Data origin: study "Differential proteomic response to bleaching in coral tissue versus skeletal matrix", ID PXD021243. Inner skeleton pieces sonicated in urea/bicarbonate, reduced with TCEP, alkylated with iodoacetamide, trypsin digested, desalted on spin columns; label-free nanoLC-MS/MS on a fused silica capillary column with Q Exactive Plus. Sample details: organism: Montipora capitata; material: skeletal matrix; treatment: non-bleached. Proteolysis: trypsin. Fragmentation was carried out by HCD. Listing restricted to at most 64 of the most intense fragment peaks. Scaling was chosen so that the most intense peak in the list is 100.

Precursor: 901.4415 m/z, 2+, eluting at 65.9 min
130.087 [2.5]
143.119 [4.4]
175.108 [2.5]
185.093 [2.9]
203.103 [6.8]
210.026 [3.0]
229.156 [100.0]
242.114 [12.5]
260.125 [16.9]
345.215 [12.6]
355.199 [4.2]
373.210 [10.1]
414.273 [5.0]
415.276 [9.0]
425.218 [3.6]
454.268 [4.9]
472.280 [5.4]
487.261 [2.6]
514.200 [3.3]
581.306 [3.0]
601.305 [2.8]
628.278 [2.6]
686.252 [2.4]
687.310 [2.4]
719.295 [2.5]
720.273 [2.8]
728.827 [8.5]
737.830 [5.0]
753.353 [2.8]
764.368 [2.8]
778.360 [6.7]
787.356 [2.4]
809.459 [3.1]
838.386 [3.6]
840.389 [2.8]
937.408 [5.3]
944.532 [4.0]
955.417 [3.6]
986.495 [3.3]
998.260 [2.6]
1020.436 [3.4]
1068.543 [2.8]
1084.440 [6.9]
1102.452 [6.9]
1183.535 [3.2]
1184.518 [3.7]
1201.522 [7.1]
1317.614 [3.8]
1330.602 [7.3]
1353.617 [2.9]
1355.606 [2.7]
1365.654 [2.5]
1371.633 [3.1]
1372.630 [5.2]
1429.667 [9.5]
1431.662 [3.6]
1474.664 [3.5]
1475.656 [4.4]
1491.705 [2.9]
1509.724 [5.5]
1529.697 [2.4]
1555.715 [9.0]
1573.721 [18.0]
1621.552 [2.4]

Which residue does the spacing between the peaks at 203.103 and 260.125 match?
Spacing 57.022 -> glycine (G), residue mass 57.021.

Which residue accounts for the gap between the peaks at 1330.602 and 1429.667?
With a residue mass of 99.068, valine (V) matches the gap of 99.065.

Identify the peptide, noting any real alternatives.
#1 TTGIVM(+15.99)DSGDGVSHTVPI | 0.99

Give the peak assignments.
229.156 (y2); 1573.721 (b16); 260.125 (b3); 345.215 (a4); 242.114 (b3-H2O); 373.210 (b4); 1429.667 (y14); 1555.715 (b16-H2O); 728.827 (b15-H2O++); 1330.602 (y13); 203.103 (b2); 778.360 (b16-H2O++); 1509.724 (b16-CH4SO); 472.280 (b5); 737.830 (b15++); 454.268 (b5-H2O); 1475.656 (b15 isotope); 355.199 (b4-H2O); 425.218 (internal VSHT); 1474.664 (b15); 809.459 (y8); 185.093 (b2-H2O); 601.305 (b6-H2O); 1068.543 (y11); 1355.606 (b14-H2O); 175.108 (a2); 687.310 (b14++); 787.356 (b16++)